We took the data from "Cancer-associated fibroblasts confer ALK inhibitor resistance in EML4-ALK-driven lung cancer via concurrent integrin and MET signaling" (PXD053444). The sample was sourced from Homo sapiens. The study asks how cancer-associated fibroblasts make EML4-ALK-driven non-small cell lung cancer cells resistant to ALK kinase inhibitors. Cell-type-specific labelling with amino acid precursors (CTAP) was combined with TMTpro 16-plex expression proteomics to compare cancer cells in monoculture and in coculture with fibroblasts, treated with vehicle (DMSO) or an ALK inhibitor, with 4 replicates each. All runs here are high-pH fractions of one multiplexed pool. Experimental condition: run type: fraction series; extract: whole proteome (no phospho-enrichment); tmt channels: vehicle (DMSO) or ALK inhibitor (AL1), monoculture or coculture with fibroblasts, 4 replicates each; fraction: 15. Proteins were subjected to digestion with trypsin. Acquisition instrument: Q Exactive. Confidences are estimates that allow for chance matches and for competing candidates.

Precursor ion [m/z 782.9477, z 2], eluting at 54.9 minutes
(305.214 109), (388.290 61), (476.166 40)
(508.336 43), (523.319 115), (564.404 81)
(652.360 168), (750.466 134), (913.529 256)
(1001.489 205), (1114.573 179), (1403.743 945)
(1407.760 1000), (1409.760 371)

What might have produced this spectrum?
[TMTpro]-FAEYGEIK[TMTpro] (confidence 99%)

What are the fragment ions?
- y2, 564.40
- y4, 750.47
- y5, 913.53
- b2, 523.32
- b3, 652.36
- b6, 1001.49
- b7, 1114.57
- intact tag, 305.21

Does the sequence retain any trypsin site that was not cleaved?
There are none.

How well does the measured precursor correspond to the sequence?
With a calculated m/z of 782.9470, the error comes to +0.9 ppm.

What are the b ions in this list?
b2, b3, b6 and b7.